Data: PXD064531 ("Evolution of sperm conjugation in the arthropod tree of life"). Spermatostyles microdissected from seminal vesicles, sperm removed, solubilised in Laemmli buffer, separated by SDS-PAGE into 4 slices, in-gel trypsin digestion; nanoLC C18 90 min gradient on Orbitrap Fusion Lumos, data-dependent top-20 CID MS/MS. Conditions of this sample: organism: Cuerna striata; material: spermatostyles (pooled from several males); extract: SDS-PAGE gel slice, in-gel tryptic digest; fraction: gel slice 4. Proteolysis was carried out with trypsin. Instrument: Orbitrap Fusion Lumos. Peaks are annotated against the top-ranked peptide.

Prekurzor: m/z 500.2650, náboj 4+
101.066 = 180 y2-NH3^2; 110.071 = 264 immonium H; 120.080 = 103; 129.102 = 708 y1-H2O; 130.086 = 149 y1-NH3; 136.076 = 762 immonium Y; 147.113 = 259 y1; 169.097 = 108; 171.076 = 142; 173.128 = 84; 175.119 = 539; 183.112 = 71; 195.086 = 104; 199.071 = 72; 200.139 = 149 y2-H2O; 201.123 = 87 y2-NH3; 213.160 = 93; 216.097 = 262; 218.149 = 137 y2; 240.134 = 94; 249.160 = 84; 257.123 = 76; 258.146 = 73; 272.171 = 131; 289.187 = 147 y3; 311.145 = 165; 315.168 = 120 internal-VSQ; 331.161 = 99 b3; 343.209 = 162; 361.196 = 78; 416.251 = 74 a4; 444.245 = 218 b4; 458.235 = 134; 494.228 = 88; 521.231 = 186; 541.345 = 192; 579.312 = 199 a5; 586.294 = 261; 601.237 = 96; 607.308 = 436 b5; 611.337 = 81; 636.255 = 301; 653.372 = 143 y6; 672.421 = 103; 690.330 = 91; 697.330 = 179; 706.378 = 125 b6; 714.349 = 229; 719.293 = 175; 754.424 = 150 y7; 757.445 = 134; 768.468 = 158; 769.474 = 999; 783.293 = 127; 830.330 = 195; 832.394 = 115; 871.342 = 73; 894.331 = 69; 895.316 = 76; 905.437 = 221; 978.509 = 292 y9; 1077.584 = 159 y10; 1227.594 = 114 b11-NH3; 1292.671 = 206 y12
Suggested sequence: KSDIYVSQVSHTHQVAAK
ID confidence: almost certain, 99%
Molecular formula: C87H140N26O28
Explained intensity: 43%
Bond coverage: 11 of 17
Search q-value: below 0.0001
Observed mass: 1997.031 Da